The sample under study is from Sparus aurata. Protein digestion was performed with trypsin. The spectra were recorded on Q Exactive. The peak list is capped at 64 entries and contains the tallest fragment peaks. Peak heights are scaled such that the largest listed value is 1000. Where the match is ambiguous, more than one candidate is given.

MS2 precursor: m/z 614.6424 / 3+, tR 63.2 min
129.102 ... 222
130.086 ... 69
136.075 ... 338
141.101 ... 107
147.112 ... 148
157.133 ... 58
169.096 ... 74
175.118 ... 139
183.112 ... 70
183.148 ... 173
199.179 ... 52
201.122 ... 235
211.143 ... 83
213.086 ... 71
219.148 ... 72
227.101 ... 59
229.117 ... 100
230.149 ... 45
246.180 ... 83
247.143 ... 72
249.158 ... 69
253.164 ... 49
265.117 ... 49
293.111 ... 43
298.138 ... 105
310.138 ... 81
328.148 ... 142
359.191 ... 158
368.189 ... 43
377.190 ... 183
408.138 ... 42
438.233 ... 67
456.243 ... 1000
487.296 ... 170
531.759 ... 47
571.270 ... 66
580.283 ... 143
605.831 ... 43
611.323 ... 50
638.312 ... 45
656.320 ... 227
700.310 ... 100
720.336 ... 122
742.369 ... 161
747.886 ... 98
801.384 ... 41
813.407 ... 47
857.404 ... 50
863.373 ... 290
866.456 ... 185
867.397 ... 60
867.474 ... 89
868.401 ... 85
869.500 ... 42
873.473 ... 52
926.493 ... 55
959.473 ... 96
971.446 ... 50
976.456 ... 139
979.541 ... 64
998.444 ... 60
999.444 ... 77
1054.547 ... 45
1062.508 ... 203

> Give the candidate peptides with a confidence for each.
{"TKEPEAPILYEDPPDK": 0.99}

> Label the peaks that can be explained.
129.102 → y1-H2O
130.086 → y1-NH3
136.075 → imm. Y
141.101 → int AP-CO
147.112 → y1
169.096 → int AP
183.148 → int PI-CO
211.143 → int PI
213.086 → int DP
227.101 → int EP
230.149 → b2
265.117 → int YE-CO
293.111 → int YE
298.138 → int PEA
310.138 → int DPP
359.191 → b3
368.189 → b7-H2O++
377.190 → b7++
408.138 → int YED
438.233 → b4-H2O
456.243 → b4
571.270 → y5
638.312 → b6-H2O
656.320 → b6
700.310 → y6
742.369 → b13++
863.373 → y7
866.456 → b8
976.456 → y8
979.541 → b9
Another precursor seems to contribute: IRDLEDALQR (2+, m/z 614.83): y1 175.118, y4 487.296, b7 813.407, b8 926.493, y8 959.473, b9 1054.547